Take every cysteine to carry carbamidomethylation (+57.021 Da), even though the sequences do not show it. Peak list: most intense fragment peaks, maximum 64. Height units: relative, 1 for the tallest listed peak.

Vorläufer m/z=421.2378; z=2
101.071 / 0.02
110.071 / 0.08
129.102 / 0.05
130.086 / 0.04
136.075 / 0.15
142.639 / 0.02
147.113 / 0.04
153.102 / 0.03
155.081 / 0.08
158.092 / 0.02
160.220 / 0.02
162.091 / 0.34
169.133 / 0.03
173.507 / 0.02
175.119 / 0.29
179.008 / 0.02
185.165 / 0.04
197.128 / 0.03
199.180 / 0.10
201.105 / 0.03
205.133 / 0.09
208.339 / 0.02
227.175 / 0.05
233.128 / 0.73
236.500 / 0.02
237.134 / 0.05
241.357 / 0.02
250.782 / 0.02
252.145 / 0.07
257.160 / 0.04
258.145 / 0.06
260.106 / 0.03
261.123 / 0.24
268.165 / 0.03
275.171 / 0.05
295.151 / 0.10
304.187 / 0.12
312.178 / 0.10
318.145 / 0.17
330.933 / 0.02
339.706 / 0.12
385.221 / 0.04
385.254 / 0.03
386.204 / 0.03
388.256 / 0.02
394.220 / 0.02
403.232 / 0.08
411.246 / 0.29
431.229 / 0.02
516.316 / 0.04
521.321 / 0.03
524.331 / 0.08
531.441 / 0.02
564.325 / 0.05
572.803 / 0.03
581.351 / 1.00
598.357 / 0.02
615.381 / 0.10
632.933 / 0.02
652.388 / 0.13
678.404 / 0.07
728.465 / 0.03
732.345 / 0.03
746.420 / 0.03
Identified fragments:
581.351 → y5
233.128 → a2
162.091 → a1
175.119 → y1
411.246 → y3
261.123 → b2
318.145 → b3
136.075 → immonium Y
652.388 → y6
295.151 → y2-NH3
312.178 → y2
524.331 → y4
110.071 → immonium H
403.232 → a4
564.325 → y5-NH3
237.134 → internal VH
394.220 → y3-NH3
431.229 → b4
158.092 → y1-NH3
Interpretation: (+26)-YAGIVHR (prob. 0.75)
Observed mass: 840.461 Da

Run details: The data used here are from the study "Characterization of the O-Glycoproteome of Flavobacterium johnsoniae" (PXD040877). The sample was taken from Flavobacterium johnsoniae UW101. Conditions of this sample: strain: UW101; extract: SDS-PAGE gel bands, trypsin digest. The protein sample was treated with trypsin for digestion. The mass spectrometer used for acquisition was Orbitrap Fusion Lumos.